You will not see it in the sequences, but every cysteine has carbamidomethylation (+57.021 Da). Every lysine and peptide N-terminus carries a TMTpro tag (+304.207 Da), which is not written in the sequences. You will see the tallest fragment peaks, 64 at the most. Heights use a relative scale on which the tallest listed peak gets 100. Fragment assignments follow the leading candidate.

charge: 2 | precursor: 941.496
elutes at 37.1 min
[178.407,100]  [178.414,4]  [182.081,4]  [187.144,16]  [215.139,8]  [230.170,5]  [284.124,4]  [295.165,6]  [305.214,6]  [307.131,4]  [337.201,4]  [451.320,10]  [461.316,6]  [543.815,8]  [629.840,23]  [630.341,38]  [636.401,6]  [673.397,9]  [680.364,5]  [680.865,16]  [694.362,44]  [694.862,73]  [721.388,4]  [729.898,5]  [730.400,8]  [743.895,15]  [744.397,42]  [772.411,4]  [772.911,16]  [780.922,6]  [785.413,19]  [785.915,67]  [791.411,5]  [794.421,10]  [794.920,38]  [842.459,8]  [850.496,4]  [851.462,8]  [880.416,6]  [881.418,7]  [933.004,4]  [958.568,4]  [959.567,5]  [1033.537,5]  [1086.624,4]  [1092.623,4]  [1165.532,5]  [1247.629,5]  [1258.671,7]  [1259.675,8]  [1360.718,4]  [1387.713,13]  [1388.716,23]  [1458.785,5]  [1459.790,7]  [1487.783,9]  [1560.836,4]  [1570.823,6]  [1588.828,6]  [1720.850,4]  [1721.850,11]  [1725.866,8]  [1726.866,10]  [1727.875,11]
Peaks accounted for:
  182.08 y(1)
  295.17 y(2)
  461.32 b(1)
  673.40 b(3)
  958.57 b(6)
  1086.62 b(7)
  543.82 b(7)^2+
  1258.67 b(9)
  629.84 b(9)^2+
  1387.71 b(10)
  694.36 b(10)^2+
  743.90 b(11)^2+
  794.42 b(12)^2+
  785.41 b(12)-H2O^2+
  305.21 cleaved tag
  694.86 b(10)^2+ isotope
  959.57 b(6) isotope
  1259.68 b(9) isotope
Proposed peptides:
#1 RPDVSVQGDEVTLY - very high
Intensity explained: 31% | Bond coverage: 9 of 13 | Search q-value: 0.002 | From protein: Exosome complex component RRP45 (EXOSC9, Q06265) | Protein positions: 162-175 | Taxon: Homo sapiens | Neutral mass: 1880.977 Da | Cleavage: one end was not made by the enzyme | Order not shown by the fragments: P2-D3, V4-V6, G8-D9

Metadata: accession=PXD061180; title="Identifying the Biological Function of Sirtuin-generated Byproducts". Species: Homo sapiens. Conditions of this sample: strain: HCT116; material: cell lysate; extract: soluble fraction after 48-58 °C heat gradient; multiplexed treatments: water control, O-acetyl-ADP-ribose, ADP-ribose, nicotinamide, NAD, AMP (1 mM each). The digestion used trypsin. For these measurements the instrument was Orbitrap Fusion Lumos and fragmentation was done by HCD.